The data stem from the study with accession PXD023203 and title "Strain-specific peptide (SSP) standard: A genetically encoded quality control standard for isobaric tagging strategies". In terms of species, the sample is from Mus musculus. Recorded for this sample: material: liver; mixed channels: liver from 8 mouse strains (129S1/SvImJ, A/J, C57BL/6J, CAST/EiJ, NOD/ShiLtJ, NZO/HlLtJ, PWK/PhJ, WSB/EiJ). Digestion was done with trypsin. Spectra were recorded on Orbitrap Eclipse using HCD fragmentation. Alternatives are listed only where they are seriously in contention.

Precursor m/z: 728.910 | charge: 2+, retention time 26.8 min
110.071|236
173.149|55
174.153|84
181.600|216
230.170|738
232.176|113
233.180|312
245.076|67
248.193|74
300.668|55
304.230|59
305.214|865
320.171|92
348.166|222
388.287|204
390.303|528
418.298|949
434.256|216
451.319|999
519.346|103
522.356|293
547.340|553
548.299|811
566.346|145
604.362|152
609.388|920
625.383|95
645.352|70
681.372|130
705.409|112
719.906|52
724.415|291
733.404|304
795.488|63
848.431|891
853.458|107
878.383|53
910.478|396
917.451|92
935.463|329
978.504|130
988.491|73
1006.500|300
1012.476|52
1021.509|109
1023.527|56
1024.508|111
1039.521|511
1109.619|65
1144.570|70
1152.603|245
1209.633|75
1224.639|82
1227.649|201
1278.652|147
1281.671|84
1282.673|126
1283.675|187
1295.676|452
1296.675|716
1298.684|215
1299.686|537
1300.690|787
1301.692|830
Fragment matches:
451.319: y1
522.356: y2
609.388: y3
724.415: y4
853.458: y5
910.478: y6
1039.521: y7
418.298: b1
547.340: b2
604.362: b3
733.404: b4
848.431: b5
935.463: b6
1006.500: b7
1021.509: y7-H2O
917.451: b6-H2O
988.491: b7-H2O
390.303: a1
519.346: a2
705.409: a4
978.504: a7
719.906: precursor-H2O²⁺
245.076: ED internal
305.214: tag ion
Candidate sequences:
#1 (tmtpro)-IEGEDSAK(tmtpro), probability 0.99
Calculated monoisotopic mass: 1455.8066 Da; Measured neutral mass: 1455.805 Da